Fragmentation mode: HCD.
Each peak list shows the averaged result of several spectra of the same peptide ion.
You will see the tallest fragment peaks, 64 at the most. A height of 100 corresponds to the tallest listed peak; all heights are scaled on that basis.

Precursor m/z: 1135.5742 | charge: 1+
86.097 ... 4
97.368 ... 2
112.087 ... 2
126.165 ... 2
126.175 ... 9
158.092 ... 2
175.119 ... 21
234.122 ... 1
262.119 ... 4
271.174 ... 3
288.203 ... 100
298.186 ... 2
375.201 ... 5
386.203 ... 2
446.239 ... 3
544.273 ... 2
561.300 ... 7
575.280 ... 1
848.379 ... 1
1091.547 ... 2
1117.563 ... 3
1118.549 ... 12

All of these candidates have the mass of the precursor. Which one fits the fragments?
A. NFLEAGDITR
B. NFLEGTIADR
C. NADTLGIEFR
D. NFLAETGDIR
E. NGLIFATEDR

Answer D: NFLAETGDIR.

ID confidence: confident, 99%
Identified fragments: 288.203: y2 | 175.119: y1 | 1118.549: prec-NH3 | 561.300: y5 | 375.201: b3 | 262.119: b2 | 86.097: L/I immonium | 1117.563: prec-H2O | 446.239: b4 | 544.273: y5-NH3 | 112.087: R-NH3 immonium | 234.122: a2 | 575.280: b5 | 848.379: b8